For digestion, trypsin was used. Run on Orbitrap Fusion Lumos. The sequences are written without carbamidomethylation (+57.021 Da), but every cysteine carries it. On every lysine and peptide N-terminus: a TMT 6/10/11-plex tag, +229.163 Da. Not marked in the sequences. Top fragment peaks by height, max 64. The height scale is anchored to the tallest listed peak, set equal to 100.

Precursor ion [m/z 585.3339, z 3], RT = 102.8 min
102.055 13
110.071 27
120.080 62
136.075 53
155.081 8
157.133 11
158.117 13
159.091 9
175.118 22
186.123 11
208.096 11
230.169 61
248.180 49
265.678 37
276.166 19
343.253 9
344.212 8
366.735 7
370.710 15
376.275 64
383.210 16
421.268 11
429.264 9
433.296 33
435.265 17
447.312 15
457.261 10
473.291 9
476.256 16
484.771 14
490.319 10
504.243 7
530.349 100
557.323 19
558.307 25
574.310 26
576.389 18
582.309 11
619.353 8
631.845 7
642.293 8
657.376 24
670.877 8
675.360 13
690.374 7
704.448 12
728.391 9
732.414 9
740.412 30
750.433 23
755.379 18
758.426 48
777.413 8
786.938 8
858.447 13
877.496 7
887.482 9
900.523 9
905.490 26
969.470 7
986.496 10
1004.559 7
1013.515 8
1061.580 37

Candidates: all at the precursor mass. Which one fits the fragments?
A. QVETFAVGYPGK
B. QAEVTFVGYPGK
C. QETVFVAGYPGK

Which one? B, QAEVTFVGYPGK. Matched fragment ions of the b and y series: 8 for A, 12 for B and 7 for C.

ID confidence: 0.99
Fragment assignments:
y1: 376.275
y2: 433.296
y3: 530.349
y3^2: 265.678
y5: 750.433
b2: 429.264
b3: 558.307
b4: 657.376
b5: 758.426
b6: 905.490
b7: 1004.559
b8: 1061.580
y11-NH3^2: 690.374
b5-H2O: 740.412
b6-H2O: 887.482
parent^2: 877.496
int(PG): 155.081
immonium E: 102.055
immonium F: 120.080
immonium Y: 136.075
intact tag: 230.169